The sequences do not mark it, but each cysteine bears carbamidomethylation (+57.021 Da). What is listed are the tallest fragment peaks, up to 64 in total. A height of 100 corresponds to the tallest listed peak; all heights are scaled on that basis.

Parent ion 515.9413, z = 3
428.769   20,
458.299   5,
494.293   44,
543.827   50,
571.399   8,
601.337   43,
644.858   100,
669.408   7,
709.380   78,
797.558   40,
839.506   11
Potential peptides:
#1 GAESDVMGLLLRER | probable
Modified residues: none; Elemental formula: C64H112N20O22S; Mass error: +2.6 ppm; Matched intensity: 87%; Cleavages seen: 6 of 13; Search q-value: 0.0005; Precursor neutral mass: 1544.802 Da; Residues the ladder does not order: G1-A2, G8-R14
Ions assigned:
  428.77 y(7)++
  494.29 y(8)++
  543.83 y(9)++
  601.34 y(10)++
  644.86 y(11)++
  669.41 y(5)-NH3
  709.38 y(12)++
  839.51 y(7)-NH3

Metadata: Organism(s): Arabidopsis thaliana. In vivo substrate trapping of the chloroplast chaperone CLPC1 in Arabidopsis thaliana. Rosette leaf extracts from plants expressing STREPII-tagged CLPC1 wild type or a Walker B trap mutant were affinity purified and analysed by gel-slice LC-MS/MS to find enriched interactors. Sample details: material: rosette leaf, StrepTactin affinity eluate. Enzymatic digestion was performed using trypsin. The instrument used was Q Exactive.